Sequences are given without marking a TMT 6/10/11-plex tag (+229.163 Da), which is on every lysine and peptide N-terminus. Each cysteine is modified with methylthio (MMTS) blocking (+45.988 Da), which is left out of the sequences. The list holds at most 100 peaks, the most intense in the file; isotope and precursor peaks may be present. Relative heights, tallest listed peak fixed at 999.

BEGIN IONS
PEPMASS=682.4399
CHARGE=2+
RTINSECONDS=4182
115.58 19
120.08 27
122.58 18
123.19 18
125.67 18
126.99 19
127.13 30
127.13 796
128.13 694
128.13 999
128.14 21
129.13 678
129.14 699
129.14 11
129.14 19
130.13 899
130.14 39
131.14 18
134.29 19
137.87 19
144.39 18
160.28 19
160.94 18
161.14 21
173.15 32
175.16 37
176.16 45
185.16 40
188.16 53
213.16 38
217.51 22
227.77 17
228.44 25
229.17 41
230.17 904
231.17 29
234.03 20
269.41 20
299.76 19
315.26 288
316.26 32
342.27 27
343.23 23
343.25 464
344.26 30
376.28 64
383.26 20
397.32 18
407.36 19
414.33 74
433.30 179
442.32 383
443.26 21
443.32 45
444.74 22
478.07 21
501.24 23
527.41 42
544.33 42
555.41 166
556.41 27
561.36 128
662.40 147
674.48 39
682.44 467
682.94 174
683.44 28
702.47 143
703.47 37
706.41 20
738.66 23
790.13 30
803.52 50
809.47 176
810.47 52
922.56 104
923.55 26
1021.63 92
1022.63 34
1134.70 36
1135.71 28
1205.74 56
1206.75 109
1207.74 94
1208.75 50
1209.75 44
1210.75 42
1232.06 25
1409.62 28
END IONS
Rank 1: IVIFTQGK
Confidence: very high
Calculated mass: 1362.8641 Da
Mass error: +0.9 ppm
Intensity explained: 88%
Bond coverage: 7 of 7
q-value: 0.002
From protein: Adenosine kinase (ADK, G1SY88)
Species: Oryctolagus cuniculus
Observed mass: 1362.865 Da
Residues the ladder does not order: none
Ion assignments: 120.08 [imm(F)]; 127.13 [reporter]; 127.13 [reporter]; 128.13 [reporter]; 128.13 [reporter]; 128.14 [reporter]; 129.13 [reporter]; 129.14 [reporter]; 129.14 [reporter]; 129.14 [reporter]; 130.13 [reporter]; 130.14 [reporter]; 131.14 [reporter]; 185.16 [VI-CO internal]; 213.16 [VI internal]; 230.17 [intact tag]; 231.17 [intact tag iso1]; 315.26 [a(1)]; 316.26 [a(1) iso1]; 343.25 [b(1)]; 344.26 [b(1) iso1]; 376.28 [y(1)]; 414.33 [a(2)]; 433.30 [y(2)]; 442.32 [b(2)]; 443.32 [b(2) iso1]; 527.41 [a(3)]; 544.33 [y(3)-NH3]; 555.41 [b(3)]; 556.41 [b(3) iso1]; 561.36 [y(3)]; 662.40 [y(4)]; 674.48 [a(4)]; 682.44 [parent 2+]; 682.94 [parent 2+ iso1]; 683.44 [parent 2+ iso2]; 702.47 [b(4)]; 703.47 [b(4) iso1]; 803.52 [b(5)]; 809.47 [y(5)]; 810.47 [y(5) iso1]; 922.56 [y(6)]; 1021.63 [y(7)]; 1022.63 [y(7) iso1]

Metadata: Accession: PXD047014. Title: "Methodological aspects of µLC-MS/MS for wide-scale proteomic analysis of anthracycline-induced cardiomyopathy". The sample derives from Oryctolagus cuniculus. Digestion was done with trypsin. Instrument and fragmentation method: Q Exactive, HCD.